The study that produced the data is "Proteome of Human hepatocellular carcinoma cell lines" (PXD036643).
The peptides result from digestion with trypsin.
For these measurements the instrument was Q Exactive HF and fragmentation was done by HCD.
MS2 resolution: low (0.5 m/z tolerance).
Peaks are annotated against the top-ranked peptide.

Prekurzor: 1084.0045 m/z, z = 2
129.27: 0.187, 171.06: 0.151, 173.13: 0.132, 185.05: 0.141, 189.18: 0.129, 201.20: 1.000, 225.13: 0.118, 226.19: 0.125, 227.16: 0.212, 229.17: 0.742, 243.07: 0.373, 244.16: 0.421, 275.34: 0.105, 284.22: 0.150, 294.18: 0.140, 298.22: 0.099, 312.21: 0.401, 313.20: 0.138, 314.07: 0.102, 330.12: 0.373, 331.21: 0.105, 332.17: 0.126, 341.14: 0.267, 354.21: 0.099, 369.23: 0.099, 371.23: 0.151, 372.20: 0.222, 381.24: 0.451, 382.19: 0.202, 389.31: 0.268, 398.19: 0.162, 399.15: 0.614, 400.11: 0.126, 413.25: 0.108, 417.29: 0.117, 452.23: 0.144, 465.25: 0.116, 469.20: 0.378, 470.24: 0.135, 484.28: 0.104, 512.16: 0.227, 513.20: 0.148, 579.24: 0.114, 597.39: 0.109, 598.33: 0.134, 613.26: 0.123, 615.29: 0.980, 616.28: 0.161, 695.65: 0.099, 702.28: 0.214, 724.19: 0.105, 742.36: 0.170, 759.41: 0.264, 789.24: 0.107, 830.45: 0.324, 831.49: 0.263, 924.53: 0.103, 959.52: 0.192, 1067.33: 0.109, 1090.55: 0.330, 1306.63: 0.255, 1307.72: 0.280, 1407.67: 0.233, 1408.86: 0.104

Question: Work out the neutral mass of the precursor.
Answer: By the relation M = (m/z − 1.00728) × 2, M is 2165.994 Da.

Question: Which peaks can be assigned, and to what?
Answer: 275.34 [y2 +KK], 389.31 [y3 +N], 615.29 [y5 +PE], 702.28 [y6 +S], 759.41 [y7 +G], 830.45 [y8 +A], 959.52 [y9 +E], 1090.55 [y10 +M], 1306.63 [y12 +SE], 1407.67 [y13 +T], 229.17 [b2 +DL], 330.12 [b3 +T], 417.29 [b4 +S], 371.23 [y3-H2O], 372.20 [y3-NH3], 597.39 [y5-H2O], 598.33 [y5-NH3], 312.21 [b3-H2O], 399.15 [b4-H2O], 201.20 [a2], 742.36 [b7-H2O or y7-NH3], 400.11 [b4-H2O 13C], 616.28 [y5 13C], 1408.86 [y13 13C]

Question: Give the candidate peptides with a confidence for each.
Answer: DLTSLETTSEMEAGSPENKK
Confidence: secure

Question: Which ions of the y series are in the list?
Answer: y2, y3, y5, y6, y7, y8, y9, y10, y12 and y13.

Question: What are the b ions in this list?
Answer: b2, b3 and b4.